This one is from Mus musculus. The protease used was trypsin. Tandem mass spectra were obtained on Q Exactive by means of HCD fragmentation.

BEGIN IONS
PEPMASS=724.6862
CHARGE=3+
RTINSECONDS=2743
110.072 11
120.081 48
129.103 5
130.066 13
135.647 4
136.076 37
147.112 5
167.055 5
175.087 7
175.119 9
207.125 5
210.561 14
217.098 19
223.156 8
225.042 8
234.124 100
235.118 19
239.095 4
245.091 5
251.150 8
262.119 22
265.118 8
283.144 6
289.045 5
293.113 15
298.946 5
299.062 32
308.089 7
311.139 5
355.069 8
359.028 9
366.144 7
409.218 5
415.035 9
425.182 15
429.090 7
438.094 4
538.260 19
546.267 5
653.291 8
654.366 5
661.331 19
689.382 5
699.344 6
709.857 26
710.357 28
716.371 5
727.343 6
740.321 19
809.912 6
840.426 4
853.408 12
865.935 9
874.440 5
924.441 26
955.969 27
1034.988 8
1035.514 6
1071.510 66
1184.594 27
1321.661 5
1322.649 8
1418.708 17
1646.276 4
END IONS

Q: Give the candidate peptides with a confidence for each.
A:
1) NFYELSPHIFALSDEAYR: 0.99

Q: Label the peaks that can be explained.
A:
y1: 175.119
y3: 409.218
y4: 538.260
y5: 653.291
y6: 740.321
y7: 853.408
y8: 924.441
y9: 1071.510
y10: 1184.594
y11: 1321.661
y11^2+: 661.331
y12: 1418.708
y12^2+: 709.857
y14^2+: 809.912
y15^2+: 874.440
y16^2+: 955.969
b2: 262.119
b3: 425.182
b2-NH3: 245.091
a2: 234.124
int. PH-CO: 207.125
int. HI-CO: 223.156
int. PH: 235.118
int. HI: 251.150
int. YE-CO: 265.118
int. FY-CO: 283.144
int. YE: 293.113
int. FY: 311.139
immonium H: 110.072
immonium F: 120.081
immonium Y: 136.076
y12^2+ iso1: 710.357